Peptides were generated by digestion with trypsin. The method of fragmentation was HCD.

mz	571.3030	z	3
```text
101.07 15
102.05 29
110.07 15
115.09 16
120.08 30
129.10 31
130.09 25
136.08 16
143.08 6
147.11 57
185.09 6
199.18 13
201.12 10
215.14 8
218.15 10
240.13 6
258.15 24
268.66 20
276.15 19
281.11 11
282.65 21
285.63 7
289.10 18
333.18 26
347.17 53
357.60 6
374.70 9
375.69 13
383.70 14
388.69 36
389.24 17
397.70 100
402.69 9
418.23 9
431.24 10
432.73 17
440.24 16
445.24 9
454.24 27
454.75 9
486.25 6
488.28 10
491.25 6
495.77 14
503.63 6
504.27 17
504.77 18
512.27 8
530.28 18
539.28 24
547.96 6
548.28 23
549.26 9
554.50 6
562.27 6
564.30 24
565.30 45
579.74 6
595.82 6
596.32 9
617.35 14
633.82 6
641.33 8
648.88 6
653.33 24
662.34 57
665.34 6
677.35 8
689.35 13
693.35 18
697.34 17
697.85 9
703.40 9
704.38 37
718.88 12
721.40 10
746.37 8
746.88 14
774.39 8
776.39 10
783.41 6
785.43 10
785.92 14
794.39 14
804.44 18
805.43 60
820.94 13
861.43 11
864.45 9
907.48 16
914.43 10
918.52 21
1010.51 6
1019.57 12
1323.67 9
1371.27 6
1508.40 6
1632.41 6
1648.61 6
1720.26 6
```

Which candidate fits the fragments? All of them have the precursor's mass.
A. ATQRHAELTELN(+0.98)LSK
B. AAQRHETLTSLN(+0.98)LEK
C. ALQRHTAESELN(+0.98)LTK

Answer: B
Per candidate, the matched b and y ions number 13 for A, 26 for B and 7 for C.

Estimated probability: 99%
Fragment assignments: 101.07 = imm Q | 102.05 = imm E | 110.07 = imm H | 115.09 = a2 | 129.10 = y1-H2O | 130.09 = y1-NH3 | 143.08 = b2 | 147.11 = y1 | 201.12 = int(SL) | 215.14 = int(TL) | 258.15 = y2-H2O | 276.15 = y2 | 282.65 = b5++ | 347.17 = b6++ | 388.69 = b7-H2O++ | 389.24 = y3 | 397.70 = b7++ | 445.24 = b8-H2O++ | 454.24 = b8++ | 486.25 = y4-H2O | 495.77 = b9-H2O++ | 504.27 = y4 | 504.77 = b9++ | 539.28 = b10-H2O++ | 548.28 = b10++ | 564.30 = b5 | 565.30 = prec-H2O+++ | 595.82 = b11-H2O++ | 596.32 = b11-NH3++ | 617.35 = y5 | 653.33 = b12-H2O++ | 662.34 = b12++ | 693.35 = b6 | 704.38 = y6 | 718.88 = b13++ | 774.39 = b14-H2O++ | 776.39 = b7-H2O | 783.41 = b14++ | 785.43 = y13++ | 794.39 = b7 | 805.43 = y7 | 820.94 = y14++ | 907.48 = b8 | 918.52 = y8 | 1019.57 = y9 | 1323.67 = b12